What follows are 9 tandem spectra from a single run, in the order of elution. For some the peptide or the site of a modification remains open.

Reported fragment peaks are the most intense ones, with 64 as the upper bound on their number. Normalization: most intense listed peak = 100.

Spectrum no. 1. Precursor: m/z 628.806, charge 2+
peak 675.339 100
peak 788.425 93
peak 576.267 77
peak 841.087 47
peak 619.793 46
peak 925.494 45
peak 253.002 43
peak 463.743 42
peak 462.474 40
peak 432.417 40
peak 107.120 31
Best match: MAEHLVSQGER [90%]
Mods: none | Elemental formula: C51H85N17O18S | Bonds covered: 4 of 10 | From protein: UPF0210 protein CPZ25_004970 (CPZ25_004970, A0A2A5T9U1) | Residues the ladder does not order: M1-E3, S7-R11
What each peak is:
peak 675.339 100 = y6
peak 788.425 93 = y7
peak 576.267 77 = y5
peak 841.087 47 = unknown
peak 619.793 46 = p-H2O++
peak 925.494 45 = y8
peak 253.002 43 = unknown
peak 463.743 42 = unknown
peak 462.474 40 = unknown
peak 432.417 40 = unknown
peak 107.120 31 = unknown

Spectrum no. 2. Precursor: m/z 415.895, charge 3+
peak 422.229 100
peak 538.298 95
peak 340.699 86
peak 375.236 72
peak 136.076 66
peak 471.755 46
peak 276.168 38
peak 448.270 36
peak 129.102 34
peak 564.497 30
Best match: YRKPYYVTR [99%]
Mods: none | Elemental formula: C59H88N16O14 | Bonds covered: 4 of 8 | From protein: 4Fe-4S dicluster domain-containing protein (CPZ25_006590, A0A4P9C6H4) | Residues the ladder does not order: Y1-K3, P4-Y5, T8-R9
What each peak is:
peak 422.229 100 = unknown
peak 538.298 95 = y4
peak 340.699 86 = unknown
peak 375.236 72 = y3
peak 136.076 66 = immonium Y
peak 471.755 46 = unknown
peak 276.168 38 = y2
peak 448.270 36 = b3
peak 129.102 34 = unknown
peak 564.497 30 = unknown

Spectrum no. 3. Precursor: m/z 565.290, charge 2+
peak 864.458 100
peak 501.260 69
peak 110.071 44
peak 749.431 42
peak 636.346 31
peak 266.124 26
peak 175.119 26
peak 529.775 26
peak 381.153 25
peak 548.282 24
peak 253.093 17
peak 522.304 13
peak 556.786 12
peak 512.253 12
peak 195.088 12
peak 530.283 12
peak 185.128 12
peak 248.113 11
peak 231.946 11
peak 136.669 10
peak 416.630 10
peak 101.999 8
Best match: AGHDINYLAR [99%]
Mods: none | Elemental formula: C49H76N16O15 | Bonds covered: 7 of 9 | From protein: CoA transferase (CPZ25_000120, A0A4P9C570) | Residues the ladder does not order: Y7-A9
What each peak is:
peak 864.458 100 = y7
peak 501.260 69 = y8++
peak 110.071 44 = immonium H
peak 749.431 42 = y6
peak 636.346 31 = y5
peak 266.124 26 = b3
peak 175.119 26 = y1
peak 529.775 26 = y9++
peak 381.153 25 = b4
peak 548.282 24 = unknown
peak 253.093 17 = internal HD
peak 522.304 13 = y4
peak 556.786 12 = unknown
peak 512.253 12 = unknown
peak 195.088 12 = internal GH
peak 530.283 12 = unknown
peak 185.128 12 = internal LA
peak 248.113 11 = b3-H2O
peak 231.946 11 = unknown
peak 136.669 10 = unknown
peak 416.630 10 = unknown
peak 101.999 8 = unknown

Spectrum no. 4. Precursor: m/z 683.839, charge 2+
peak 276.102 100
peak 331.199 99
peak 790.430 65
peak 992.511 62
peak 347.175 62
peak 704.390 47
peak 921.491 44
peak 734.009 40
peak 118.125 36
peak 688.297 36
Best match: SMGVAMSSATLPSK [90%]
Mods: none | Elemental formula: C56H99N15O20S2 | Bonds covered: 4 of 13 | From protein: Dihydroxyacetone kinase subunit DhaK (CPZ25_014550, A0A4P9CD33) | Residues the ladder does not order: S1-G3, A5-M6, S7-L11, P12-K14
What each peak is:
peak 276.102 100 = b3
peak 331.199 99 = y3
peak 790.430 65 = y8
peak 992.511 62 = y10
peak 347.175 62 = unknown
peak 704.390 47 = unknown
peak 921.491 44 = unknown
peak 734.009 40 = unknown
peak 118.125 36 = unknown
peak 688.297 36 = unknown

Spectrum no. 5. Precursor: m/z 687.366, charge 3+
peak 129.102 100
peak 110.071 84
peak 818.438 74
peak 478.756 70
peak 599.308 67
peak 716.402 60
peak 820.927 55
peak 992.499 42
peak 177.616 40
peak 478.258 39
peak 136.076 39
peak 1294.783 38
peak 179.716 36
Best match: AGYKDGILHLEFPKNETK [90%]
Mods: none | Elemental formula: C94H146N24O28 | Bonds covered: 6 of 17 | From protein: Hsp20/alpha crystallin family protein (CPZ25_011040, A0A4P9CAI0) | Residues the ladder does not order: A1-K4, D5-L8, P13-K18
What each peak is:
peak 129.102 100 = y1-H2O
peak 110.071 84 = immonium H
peak 818.438 74 = b8
peak 478.756 70 = unknown
peak 599.308 67 = b11++
peak 716.402 60 = y6
peak 820.927 55 = y14++
peak 992.499 42 = y8
peak 177.616 40 = unknown
peak 478.258 39 = b9++
peak 136.076 39 = immonium Y
peak 1294.783 38 = unknown
peak 179.716 36 = unknown

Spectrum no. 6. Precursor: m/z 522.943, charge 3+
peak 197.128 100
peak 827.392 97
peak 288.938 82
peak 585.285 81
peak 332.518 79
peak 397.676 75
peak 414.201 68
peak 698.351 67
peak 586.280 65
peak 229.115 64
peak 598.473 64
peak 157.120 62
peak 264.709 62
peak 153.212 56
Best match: EIGVDILEIGHSER [60%]
What each peak is:
peak 197.128 100 = unknown
peak 827.392 97 = y7
peak 288.938 82 = unknown
peak 585.285 81 = y5
peak 332.518 79 = unknown
peak 397.676 75 = unknown
peak 414.201 68 = y7++
peak 698.351 67 = y6
peak 586.280 65 = unknown
peak 229.115 64 = unknown
peak 598.473 64 = unknown
peak 157.120 62 = unknown
peak 264.709 62 = unknown
peak 153.212 56 = unknown

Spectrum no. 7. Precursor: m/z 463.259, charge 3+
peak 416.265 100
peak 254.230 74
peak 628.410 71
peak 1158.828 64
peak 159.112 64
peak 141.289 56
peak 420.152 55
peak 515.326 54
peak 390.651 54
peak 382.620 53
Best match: SVEAEIMLVAIGR [90%]
Mods: none | Elemental formula: C60H106N16O19S | Bonds covered: 3 of 12 | From protein: Dihydrolipoyl dehydrogenase (lpdA, A0A4P9CBA1) | Residues the ladder does not order: S1-M7, A10-R13
What each peak is:
peak 416.265 100 = y4
peak 254.230 74 = unknown
peak 628.410 71 = y6
peak 1158.828 64 = unknown
peak 159.112 64 = a2
peak 141.289 56 = unknown
peak 420.152 55 = unknown
peak 515.326 54 = y5
peak 390.651 54 = unknown
peak 382.620 53 = unknown

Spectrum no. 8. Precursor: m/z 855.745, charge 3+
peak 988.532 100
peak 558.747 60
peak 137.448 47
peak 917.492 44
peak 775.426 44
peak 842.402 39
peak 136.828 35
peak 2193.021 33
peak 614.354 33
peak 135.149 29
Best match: REDWGTGENAFSNIAAAASLLDEK [60%]
What each peak is:
peak 988.532 100 = y10
peak 558.747 60 = b10++
peak 137.448 47 = unknown
peak 917.492 44 = y9
peak 775.426 44 = y7
peak 842.402 39 = unknown
peak 136.828 35 = unknown
peak 2193.021 33 = unknown
peak 614.354 33 = unknown
peak 135.149 29 = unknown

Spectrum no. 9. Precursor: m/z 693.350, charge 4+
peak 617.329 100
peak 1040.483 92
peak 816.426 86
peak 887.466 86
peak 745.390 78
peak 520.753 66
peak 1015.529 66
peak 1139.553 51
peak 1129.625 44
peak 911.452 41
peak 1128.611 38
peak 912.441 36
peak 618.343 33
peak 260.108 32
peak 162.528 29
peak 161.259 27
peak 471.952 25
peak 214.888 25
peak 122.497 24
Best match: AGVKPEDVDEVLMGCVLQAAQGQSVAR [90%]
Mods: none | Elemental formula: C116H196N34O40S2 | Bonds covered: 9 of 26 | From protein: Acetyl-CoA acetyltransferase (CPZ25_015195, A0A4V1GMA6) | Residues the ladder does not order: A1-D9, L12-V16, G22-R27
What each peak is:
peak 617.329 100 = y6
peak 1040.483 92 = b10
peak 816.426 86 = y8
peak 887.466 86 = y9
peak 745.390 78 = y7
peak 520.753 66 = b10++
peak 1015.529 66 = y10
peak 1139.553 51 = b11
peak 1129.625 44 = unknown
peak 911.452 41 = b9
peak 1128.611 38 = y11
peak 912.441 36 = unknown
peak 618.343 33 = unknown
peak 260.108 32 = unknown
peak 162.528 29 = unknown
peak 161.259 27 = unknown
peak 471.952 25 = unknown
peak 214.888 25 = unknown
peak 122.497 24 = unknown

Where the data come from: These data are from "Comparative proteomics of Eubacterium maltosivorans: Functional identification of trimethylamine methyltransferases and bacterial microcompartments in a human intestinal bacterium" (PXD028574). The sample material stems from Eubacterium maltosivorans. Sample details: material: cells; medium: basal medium with 2.5 g/L peptone and 2.5 g/L yeast extract; treatment: betaine; dose: 20 mM; time: late exponential phase. Protease for the digest: trypsin. Note that the data were acquired on Orbitrap Exploris 480 with HCD fragmentation.